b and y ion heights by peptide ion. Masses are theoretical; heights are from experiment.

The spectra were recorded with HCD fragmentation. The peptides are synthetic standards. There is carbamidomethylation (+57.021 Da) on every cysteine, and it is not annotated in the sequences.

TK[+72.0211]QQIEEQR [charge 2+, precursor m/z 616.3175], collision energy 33
(175.119;47)(y1) (302.171;49)(b2) (303.178;25)(y2)
(430.230;12)(b3) (432.220;15)(y3) (558.288;4)(b4)
(561.263;29)(y4) (565.794;3)(y8^2) (674.347;34)(y5)
(802.405;43)(y6) (930.464;100)(y7) (1130.580;2)(y8)

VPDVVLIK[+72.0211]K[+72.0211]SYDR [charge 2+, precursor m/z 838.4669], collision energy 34
(175.119;59)(y1) (197.128;12)(b2) (290.146;6)(y2)
(312.155;100)(b3) (411.224;57)(b4) (453.209;6)(y3)
(510.292;12)(b5) (540.241;22)(y4) (623.376;8)(b6)
(740.357;30)(y5) (940.473;86)(y6) (1053.557;88)(y7)
(1265.710;65)(y9) (1364.778;16)(y10) (1479.805;34)(y11)
(1576.858;7)(y12)

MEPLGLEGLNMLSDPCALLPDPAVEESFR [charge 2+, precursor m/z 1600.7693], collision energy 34
(175.119;8)(y1) (409.219;7)(y3) (538.262;7)(y4)
(667.305;5)(y5) (934.463;100)(y8) (1146.543;45)(y10)
(1259.627;10)(y11) (1700.831;15)(y15)

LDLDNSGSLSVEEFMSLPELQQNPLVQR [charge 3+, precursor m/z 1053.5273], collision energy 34
(175.119;10)(y1) (229.118;4)(b2) (303.178;10)(y2)
(342.202;2)(b3) (402.246;7)(y3) (457.229;2)(b4)
(515.330;2)(y4) (612.383;24)(y5) (661.365;10)(y11^2)
(726.426;17)(y6) (854.484;17)(y7) (915.442;2)(b9)
(982.543;17)(y8) (1002.474;4)(b10) (1095.627;14)(y9)
(1224.670;7)(y10) (1230.585;3)(b12) (1321.722;100)(y11)
(1359.627;5)(b13) (1434.806;3)(y12) (1521.838;8)(y13)